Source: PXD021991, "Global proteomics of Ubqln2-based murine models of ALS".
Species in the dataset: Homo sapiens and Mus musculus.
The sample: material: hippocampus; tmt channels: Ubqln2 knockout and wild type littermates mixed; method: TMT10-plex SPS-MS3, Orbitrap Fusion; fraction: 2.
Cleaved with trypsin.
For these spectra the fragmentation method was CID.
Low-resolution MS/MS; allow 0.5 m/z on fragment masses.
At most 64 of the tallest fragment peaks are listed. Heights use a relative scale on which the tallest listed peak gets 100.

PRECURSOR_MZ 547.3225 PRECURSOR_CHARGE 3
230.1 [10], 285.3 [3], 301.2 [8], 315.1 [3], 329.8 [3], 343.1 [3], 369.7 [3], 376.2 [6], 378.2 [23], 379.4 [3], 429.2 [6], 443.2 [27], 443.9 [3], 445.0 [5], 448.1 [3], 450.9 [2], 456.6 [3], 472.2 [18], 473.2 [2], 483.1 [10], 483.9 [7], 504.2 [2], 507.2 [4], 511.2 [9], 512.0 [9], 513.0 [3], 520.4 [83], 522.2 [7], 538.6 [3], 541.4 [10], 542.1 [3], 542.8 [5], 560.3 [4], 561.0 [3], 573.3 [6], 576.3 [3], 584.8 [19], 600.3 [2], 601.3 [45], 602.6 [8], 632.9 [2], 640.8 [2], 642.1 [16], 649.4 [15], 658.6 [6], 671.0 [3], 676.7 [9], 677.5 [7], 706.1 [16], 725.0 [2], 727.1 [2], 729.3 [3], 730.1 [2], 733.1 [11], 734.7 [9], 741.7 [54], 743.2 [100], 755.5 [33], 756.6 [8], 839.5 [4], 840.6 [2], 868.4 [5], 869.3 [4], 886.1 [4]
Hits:
1. (+229.16)-LEEQRPGPQK(+229.16) (prob. 99%)
PTMs: a TMT 6/10/11-plex tag on the N-terminus and a TMT 6/10/11-plex tag on K10; Elemental formula: C66[13C]8H124N18[15N]2O21; Theoretical neutral mass: 1638.9459 Da; Error: -0.1 ppm; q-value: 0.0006; Measured neutral mass: 1638.946 Da
Peak labels: 343.1 b1; 376.2 y1; 378.2 y5++; 443.2 b5++; 472.2 b2; 473.2 b2 isotope; 483.1 b6-H2O++ or b6-NH3++; 504.2 y2; 520.4 y7++ or b7++; 541.4 parent-H2O+++; 573.3 a3; 584.8 y8++; 601.3 y3 or b3; 632.9 b9++; 649.4 y9++; 729.3 b4; 755.5 y5; 756.6 y5 isotope